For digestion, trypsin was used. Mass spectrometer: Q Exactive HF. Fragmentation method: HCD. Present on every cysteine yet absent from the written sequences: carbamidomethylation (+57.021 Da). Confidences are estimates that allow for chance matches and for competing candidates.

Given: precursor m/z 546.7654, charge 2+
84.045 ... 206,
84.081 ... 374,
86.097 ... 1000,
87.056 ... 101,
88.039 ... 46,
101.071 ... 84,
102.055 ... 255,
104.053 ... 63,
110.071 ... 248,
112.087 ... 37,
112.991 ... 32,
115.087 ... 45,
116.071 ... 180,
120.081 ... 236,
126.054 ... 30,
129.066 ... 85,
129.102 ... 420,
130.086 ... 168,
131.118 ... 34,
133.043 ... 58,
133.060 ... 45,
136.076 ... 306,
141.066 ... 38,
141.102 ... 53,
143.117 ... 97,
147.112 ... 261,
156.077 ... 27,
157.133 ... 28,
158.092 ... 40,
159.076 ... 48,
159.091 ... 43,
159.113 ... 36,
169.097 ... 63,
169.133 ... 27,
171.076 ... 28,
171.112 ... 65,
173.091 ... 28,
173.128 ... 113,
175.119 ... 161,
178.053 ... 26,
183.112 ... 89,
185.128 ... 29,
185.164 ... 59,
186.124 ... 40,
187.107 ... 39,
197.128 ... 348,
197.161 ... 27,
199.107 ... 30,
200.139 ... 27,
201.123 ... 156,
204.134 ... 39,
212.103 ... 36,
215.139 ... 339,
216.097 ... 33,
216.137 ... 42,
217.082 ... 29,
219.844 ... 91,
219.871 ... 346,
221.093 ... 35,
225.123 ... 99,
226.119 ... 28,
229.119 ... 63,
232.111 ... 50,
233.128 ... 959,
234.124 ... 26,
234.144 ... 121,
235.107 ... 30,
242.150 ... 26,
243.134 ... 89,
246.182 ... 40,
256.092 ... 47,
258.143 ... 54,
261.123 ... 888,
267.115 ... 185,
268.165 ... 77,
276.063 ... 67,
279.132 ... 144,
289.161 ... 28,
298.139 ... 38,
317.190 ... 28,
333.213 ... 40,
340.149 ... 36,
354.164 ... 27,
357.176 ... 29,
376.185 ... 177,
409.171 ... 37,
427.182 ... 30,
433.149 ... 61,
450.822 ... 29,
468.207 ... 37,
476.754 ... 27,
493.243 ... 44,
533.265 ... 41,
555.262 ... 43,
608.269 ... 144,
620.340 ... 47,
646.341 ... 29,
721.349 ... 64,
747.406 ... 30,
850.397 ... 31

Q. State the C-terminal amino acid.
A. Lysine, symbol K.

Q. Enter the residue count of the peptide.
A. Its length is 9 residues.

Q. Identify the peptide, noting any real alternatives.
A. EIEIDCVSK
Match probability: 0.99

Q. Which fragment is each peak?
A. {"imm E-H2O": 84.05, "imm K-NH3": 84.08, "imm L/I": 86.10, "imm D": 88.04, "a1": 102.06, "y1-H2O": 129.10, "y1-NH3": 130.09, "imm C(cam)": 133.04, "y1": 147.11, "a2": 215.14, "y2-H2O": 216.14, "b2-H2O": 225.12, "y2": 234.14, "b2": 243.13, "y3": 333.21, "b3-H2O": 354.16, "y4": 493.24, "y5": 608.27, "y6": 721.35, "y7": 850.40}